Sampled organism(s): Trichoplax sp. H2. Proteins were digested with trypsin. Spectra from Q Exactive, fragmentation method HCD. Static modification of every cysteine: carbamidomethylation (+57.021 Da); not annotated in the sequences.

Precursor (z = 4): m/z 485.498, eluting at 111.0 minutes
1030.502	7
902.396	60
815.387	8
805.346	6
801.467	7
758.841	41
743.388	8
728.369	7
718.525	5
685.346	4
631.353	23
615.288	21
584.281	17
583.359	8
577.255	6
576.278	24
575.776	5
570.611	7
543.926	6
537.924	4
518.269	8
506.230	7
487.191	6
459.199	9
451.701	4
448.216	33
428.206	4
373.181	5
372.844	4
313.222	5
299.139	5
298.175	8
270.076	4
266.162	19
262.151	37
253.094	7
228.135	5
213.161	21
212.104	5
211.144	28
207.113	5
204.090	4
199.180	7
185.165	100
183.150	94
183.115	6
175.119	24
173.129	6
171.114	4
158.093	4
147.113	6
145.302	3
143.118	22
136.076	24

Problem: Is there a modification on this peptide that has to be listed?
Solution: No modifications to list.

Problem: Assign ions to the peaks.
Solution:
185.17 a2
183.15 internal PL-CO
902.40 y8
758.84 y13^2+
262.15 y2
448.22 y4
211.14 internal PL
175.12 y1
576.28 y15^3+
213.16 b2
266.16 internal HK
584.28 y10^2+
298.18 internal PLS
815.39 y14^2+
1030.50 y9
253.09 internal DH
506.23 y13^3+
543.93 y14^3+
487.19 internal SFDH
805.35 y7
577.26 y5
212.10 internal PN
373.18 y3-H2O
451.70 y8^2+
158.09 y1-NH3

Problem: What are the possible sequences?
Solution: LVPLSFDHKPNNEGESR (confidence 0.99)

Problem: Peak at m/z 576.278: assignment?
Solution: The ion y15^3+ gives the peak at m/z 576.278; it corresponds to the last 15 residues (PLSFDHKPNNEGESR), charge 3+.